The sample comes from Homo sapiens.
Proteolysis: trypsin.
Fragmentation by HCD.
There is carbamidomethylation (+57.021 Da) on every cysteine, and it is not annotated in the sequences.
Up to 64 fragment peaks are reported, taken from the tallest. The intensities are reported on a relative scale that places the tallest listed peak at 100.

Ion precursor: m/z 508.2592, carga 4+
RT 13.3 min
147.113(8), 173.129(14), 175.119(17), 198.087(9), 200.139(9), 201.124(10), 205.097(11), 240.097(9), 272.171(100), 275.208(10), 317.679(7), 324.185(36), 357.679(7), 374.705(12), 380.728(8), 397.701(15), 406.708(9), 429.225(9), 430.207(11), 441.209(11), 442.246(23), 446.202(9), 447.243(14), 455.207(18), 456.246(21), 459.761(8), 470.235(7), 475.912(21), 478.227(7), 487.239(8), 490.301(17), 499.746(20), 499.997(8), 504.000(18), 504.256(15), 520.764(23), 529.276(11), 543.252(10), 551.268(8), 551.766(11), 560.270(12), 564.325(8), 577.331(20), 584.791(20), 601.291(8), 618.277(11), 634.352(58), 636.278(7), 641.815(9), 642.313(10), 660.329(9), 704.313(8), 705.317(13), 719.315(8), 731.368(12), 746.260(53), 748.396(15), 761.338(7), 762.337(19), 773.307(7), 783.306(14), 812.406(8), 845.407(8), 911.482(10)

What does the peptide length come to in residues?
The peptide has 18 residues.

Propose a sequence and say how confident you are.
AKHNLM(ox)TVEQNNGSSQKK (99%)

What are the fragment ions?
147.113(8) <y1>, 173.129(14) <internal-TV-CO>, 175.119(17) <unknown>, 198.087(9) <unknown>, 200.139(9) <b2>, 201.124(10) <internal-TV>, 205.097(11) <unknown>, 240.097(9) <unknown>, 272.171(100) <unknown>, 275.208(10) <y2>, 317.679(7) <y6(2+)>, 324.185(36) <unknown>, 357.679(7) <unknown>, 374.705(12) <y7(2+)>, 380.728(8) <unknown>, 397.701(15) <b7-H2O(2+)>, 406.708(9) <b7(2+)>, 429.225(9) <unknown>, 430.207(11) <unknown>, 441.209(11) <unknown>, 442.246(23) <unknown>, 446.202(9) <unknown>, 447.243(14) <b8-H2O(2+)>, 455.207(18) <unknown>, 456.246(21) <b8(2+)>, 459.761(8) <unknown>, 470.235(7) <unknown>, 475.912(21) <unknown>, 478.227(7) <unknown>, 487.239(8) <y9-NH3(2+)>, 490.301(17) <y4>, 499.746(20) <unknown>, 499.997(8) <unknown>, 504.000(18) <prec-NH3(4+)>, 504.256(15) <prec-NH3(4+) iso1>, 520.764(23) <b9(2+)>, 529.276(11) <unknown>, 543.252(10) <b15(3+)>, 551.268(8) <y10-H2O(2+)>, 551.766(11) <y10-NH3(2+)>, 560.270(12) <y10(2+)>, 564.325(8) <b5>, 577.331(20) <y5>, 584.791(20) <b10(2+)>, 601.291(8) <y11-NH3(2+)>, 618.277(11) <unknown>, 634.352(58) <y6>, 636.278(7) <unknown>, 641.815(9) <b11(2+)>, 642.313(10) <b11(2+) iso1>, 660.329(9) <y12(2+)>, 704.313(8) <unknown>, 705.317(13) <unknown>, 719.315(8) <unknown>, 731.368(12) <y7-NH3>, 746.260(53) <unknown>, 748.396(15) <y7>, 761.338(7) <unknown>, 762.337(19) <unknown>, 773.307(7) <unknown>, 783.306(14) <unknown>, 812.406(8) <b7>, 845.407(8) <y8-NH3>, 911.482(10) <b8>

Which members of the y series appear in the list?
y1, y2, y4, y5, y6, y7, y10 and y12.